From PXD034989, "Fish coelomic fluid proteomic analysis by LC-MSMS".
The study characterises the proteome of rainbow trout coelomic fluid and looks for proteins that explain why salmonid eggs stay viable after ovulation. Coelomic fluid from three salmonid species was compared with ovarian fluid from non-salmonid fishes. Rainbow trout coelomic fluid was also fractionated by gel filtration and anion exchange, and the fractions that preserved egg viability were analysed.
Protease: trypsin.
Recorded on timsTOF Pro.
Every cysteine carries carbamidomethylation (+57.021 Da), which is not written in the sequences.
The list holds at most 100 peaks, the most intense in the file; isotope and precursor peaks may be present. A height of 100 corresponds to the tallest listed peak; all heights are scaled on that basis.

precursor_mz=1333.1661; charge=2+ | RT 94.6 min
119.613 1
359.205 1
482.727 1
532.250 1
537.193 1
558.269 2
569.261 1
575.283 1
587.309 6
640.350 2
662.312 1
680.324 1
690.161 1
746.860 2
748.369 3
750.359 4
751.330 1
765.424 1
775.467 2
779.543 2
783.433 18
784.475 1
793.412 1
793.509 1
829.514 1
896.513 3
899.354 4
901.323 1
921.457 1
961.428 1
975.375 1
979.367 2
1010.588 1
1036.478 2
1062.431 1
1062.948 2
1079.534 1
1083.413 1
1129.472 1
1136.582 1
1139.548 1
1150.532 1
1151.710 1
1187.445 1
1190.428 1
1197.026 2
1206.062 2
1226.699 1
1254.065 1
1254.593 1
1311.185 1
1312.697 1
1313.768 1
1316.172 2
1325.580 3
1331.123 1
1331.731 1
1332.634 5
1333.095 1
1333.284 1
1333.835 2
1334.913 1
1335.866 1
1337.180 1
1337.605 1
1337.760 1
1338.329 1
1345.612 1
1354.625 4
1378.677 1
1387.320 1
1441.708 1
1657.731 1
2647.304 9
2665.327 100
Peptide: ISSFASSLAGDMSVSSEILPVDLPSR (confidence 60%)
Peaks accounted for: 359.205 [y3]; 575.283 [b6-18]; 587.309 [y5]; 662.312 [b7-18]; 680.324 [b7]; 765.424 [y7-18]; 783.433 [y7]; 896.513 [y8]; 921.457 [b10]; 1036.478 [b11]; 1312.697 [y12]; 2665.327 [prec]